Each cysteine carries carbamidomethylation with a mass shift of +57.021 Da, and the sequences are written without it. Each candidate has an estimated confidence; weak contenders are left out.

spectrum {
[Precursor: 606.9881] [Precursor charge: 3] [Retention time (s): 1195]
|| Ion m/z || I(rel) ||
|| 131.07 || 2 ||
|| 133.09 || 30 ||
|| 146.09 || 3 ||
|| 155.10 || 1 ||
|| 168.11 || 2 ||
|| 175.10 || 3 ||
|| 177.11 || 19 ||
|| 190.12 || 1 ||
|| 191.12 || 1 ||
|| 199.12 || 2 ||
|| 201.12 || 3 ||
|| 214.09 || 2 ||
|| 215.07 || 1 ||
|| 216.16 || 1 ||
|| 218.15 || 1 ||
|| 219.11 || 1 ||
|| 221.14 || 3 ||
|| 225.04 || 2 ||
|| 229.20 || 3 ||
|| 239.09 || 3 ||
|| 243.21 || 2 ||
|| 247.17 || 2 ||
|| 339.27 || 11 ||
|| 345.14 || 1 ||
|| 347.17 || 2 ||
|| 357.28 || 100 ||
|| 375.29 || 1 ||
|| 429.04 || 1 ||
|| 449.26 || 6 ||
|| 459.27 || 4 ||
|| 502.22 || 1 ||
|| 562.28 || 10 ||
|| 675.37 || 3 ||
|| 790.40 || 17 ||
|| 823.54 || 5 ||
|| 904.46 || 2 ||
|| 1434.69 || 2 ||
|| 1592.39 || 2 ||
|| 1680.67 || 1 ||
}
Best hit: AFQIIDDLLDITQDAK (confidence 90%)
Modified residues: none | Precursor error: +0.8 ppm | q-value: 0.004
Peak identities: 191.12 a2 | 201.12 y2-NH3 | 218.15 y2 | 219.11 b2 | 347.17 b3 | 562.28 y5 | 675.37 y6 | 790.40 y7

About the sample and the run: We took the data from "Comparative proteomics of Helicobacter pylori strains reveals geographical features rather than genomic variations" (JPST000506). Conditions of this sample: organism: Helicobacter pylori. Digestion was done with trypsin.